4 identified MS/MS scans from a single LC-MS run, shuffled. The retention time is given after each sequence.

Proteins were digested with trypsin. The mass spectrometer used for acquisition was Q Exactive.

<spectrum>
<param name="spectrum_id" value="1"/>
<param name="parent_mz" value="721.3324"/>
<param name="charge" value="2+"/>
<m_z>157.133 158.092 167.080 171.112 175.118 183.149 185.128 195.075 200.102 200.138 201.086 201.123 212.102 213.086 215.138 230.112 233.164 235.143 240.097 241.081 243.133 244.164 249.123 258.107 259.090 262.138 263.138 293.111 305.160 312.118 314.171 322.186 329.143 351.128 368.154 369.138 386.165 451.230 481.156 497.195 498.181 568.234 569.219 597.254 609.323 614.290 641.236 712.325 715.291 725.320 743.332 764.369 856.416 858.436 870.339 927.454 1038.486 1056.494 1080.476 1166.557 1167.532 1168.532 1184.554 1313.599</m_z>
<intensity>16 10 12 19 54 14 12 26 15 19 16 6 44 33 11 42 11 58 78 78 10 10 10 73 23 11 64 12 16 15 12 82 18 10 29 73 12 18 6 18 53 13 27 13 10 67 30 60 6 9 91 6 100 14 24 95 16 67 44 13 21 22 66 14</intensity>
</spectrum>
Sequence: QEQEALEYEFR - 0.99
Peak labels:
- 157.133: internal-AL-CO
- 158.092: y1-NH3
- 175.118: y1
- 185.128: internal-AL
- 201.086: internal-EA
- 215.138: internal-LE-CO
- 230.112: a2
- 240.097: b2-H2O
- 241.081: b2-NH3
- 243.133: internal-LE
- 258.107: b2
- 293.111: internal-EY
- 305.160: y2-NH3
- 314.171: internal-EAL
- 322.186: y2
- 329.143: internal-QEA
- 368.154: b3-H2O
- 369.138: b3-NH3
- 386.165: b3
- 451.230: y3
- 497.195: b4-H2O
- 498.181: b4-NH3
- 568.234: b5-H2O
- 569.219: b5-NH3
- 614.290: y4
- 712.325: precursor-H2O++
- 725.320: y5-H2O
- 743.332: y5
- 856.416: y6
- 927.454: y7
- 1038.486: y8-H2O
- 1056.494: y8
- 1167.532: y9-NH3
- 1168.532: y9-NH3 isotope
- 1184.554: y9
- 1313.599: y10
Eluted at 80.2 min

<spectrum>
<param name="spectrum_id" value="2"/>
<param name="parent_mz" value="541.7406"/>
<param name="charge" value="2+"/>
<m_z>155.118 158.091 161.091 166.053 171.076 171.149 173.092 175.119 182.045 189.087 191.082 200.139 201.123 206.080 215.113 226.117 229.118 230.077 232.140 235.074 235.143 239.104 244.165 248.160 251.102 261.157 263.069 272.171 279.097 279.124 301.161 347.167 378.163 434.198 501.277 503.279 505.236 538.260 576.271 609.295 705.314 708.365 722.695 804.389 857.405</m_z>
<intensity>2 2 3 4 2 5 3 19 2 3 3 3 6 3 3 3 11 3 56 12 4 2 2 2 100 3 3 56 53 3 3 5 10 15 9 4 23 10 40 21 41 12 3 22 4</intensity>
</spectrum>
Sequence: DYVEAASN[Deamidated]GR - 0.99
Peak labels:
- 158.091: y1-NH3
- 175.119: y1
- 201.123: internal-VE-CO
- 215.113: y2-NH3
- 229.118: internal-VE
- 232.140: y2
- 251.102: a2
- 279.097: b2
- 347.167: y3
- 378.163: b3
- 434.198: y4
- 505.236: y5
- 576.271: y6
- 705.314: y7
- 804.389: y8
Eluted at 29.8 min

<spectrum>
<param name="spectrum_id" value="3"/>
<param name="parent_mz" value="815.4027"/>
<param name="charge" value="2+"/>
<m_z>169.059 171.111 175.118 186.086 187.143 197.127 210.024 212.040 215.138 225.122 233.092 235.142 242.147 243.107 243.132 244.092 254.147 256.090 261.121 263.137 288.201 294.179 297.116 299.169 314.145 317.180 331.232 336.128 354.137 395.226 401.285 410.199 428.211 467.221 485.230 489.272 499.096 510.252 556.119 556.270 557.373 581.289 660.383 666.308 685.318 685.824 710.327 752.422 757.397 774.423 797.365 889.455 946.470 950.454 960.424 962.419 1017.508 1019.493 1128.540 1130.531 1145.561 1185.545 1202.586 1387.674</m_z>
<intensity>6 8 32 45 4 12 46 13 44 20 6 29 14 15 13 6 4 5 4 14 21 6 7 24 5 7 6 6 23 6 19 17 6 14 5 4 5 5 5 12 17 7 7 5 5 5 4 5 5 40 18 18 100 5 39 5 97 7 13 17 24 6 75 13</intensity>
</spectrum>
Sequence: ELGQGQAGDNCGVLLR - 0.99
Peak labels:
- 171.111: internal-LG
- 175.118: y1
- 186.086: internal-GQ
- 215.138: a2
- 225.122: b2-H2O
- 243.107: internal-GQG
- 243.132: b2
- 244.092: internal-AGD
- 288.201: y2
- 299.169: internal-LGQ
- 314.145: internal-QGQ
- 401.285: y3
- 410.199: b4-H2O
- 428.211: b4
- 467.221: b5-H2O
- 485.230: b5
- 557.373: y5
- 660.383: y6
- 685.824: y14-NH3++
- 757.397: y7-NH3
- 774.423: y7
- 889.455: y8
- 946.470: y9
- 1017.508: y10
- 1128.540: y11-NH3
- 1145.561: y11
- 1202.586: y12
- 1387.674: y14
Eluted at 81.0 min

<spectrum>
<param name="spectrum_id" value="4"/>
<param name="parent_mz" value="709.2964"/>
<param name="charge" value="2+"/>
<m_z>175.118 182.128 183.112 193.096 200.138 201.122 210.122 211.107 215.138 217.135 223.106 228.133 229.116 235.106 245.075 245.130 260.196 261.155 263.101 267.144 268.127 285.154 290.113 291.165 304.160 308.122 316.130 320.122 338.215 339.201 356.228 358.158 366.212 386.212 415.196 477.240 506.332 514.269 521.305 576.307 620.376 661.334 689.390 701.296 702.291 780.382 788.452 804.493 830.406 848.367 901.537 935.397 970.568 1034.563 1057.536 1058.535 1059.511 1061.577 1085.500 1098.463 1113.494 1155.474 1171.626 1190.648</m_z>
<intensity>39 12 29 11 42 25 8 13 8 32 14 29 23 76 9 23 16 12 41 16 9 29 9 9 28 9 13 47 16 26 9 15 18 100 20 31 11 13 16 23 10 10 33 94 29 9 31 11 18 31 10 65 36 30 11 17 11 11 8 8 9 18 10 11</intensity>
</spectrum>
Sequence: DFGYSFPCDGPGR - 0.99
Peak labels:
- 175.118: y1
- 235.106: a2
- 263.101: b2
- 290.113: internal-GYS-H2O
- 308.122: internal-GYS
- 320.122: b3
- 386.212: y4
- 701.296: y7
- 848.367: y8
- 935.397: y9
- 1098.463: y10
- 1155.474: y11
Eluted at 97.1 min